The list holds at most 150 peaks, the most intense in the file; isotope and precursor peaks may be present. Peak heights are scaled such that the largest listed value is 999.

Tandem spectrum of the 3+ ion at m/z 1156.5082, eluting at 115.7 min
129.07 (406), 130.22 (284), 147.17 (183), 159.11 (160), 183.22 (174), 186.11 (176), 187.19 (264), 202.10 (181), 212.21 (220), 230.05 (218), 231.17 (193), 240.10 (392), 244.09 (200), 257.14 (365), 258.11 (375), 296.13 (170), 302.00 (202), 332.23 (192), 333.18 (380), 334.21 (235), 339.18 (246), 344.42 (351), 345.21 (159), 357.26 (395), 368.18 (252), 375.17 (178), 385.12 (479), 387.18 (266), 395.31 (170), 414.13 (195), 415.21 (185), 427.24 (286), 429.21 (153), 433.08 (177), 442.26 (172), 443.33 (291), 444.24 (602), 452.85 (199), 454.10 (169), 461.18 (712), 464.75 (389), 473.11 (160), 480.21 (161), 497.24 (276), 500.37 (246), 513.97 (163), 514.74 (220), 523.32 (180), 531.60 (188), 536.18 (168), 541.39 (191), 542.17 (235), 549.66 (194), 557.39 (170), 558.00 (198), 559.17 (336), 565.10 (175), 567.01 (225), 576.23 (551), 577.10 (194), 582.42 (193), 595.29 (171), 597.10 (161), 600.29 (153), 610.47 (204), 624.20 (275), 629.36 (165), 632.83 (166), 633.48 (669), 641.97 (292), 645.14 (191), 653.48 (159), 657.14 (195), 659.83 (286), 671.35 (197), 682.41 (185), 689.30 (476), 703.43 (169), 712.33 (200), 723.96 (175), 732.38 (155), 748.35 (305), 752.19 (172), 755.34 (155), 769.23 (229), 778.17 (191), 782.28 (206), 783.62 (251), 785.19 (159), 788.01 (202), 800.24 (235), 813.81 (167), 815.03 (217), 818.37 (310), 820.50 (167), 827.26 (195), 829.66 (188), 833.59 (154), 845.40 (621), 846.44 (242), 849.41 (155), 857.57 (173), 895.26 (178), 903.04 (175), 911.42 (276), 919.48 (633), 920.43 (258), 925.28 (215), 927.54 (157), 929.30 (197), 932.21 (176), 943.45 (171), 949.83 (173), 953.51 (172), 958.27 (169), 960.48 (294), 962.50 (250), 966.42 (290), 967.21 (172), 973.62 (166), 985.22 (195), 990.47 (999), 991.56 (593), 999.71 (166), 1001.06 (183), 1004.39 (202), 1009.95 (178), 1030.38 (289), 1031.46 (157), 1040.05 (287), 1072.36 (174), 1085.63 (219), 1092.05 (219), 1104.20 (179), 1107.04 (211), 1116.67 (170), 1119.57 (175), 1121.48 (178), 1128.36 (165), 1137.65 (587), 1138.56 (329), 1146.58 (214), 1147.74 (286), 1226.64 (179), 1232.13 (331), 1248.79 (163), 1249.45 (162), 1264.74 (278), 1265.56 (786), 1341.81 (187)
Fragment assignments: [(147.17, "y1 +K"), (333.18, "y3 +GE"), (461.18, "y4 +Q"), (576.23, "y5 +D"), (689.30, "y6 +L"), (818.37, "y7 +E"), (919.48, "y8 +T"), (990.47, "y9 +A"), (1137.65, "y10 +F"), (1265.56, "y11 +Q"), (633.48, "y11 2+"), (258.11, "b2 +KE"), (357.26, "b3 +V"), (444.24, "b4 +S"), (845.40, "b8"), (960.48, "b9 +D"), (1146.58, "b11 +AD"), (129.07, "y1-H2O"), (559.17, "y5-NH3"), (671.35, "y6-H2O"), (240.10, "b2-H2O"), (339.18, "b3-H2O"), (427.24, "b4-NH3"), (943.45, "b9-NH3"), (577.10, "y5 13C"), (846.44, "b8 13C"), (920.43, "y8 13C"), (991.56, "y9 13C"), (1138.56, "y10 13C")]
Best candidate: KEVSNSTVDADNGAS[Phospho]DFEAGQQFATELDQGEK, medium, 80%; else KEVS[Phospho]NSTVDADNGASDFEAGQQFATELDQGEK, very low, 5%; else KEVSNS[Phospho]TVDADNGASDFEAGQQFATELDQGEK, very low, 5%; else KEVSNST[Phospho]VDADNGASDFEAGQQFATELDQGEK, very low, 5%
The peaks do not settle the modification site.
Organism: Saccharomyces cerevisiae | Observed mass: 3466.503 Da

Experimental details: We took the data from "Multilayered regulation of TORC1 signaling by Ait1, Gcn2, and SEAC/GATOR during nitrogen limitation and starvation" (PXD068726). Origin (species): Saccharomyces cerevisiae. Proteins were subjected to digestion with trypsin. Instrument = Orbitrap Fusion Lumos. Fragment m/z values are accurate only to about 0.5.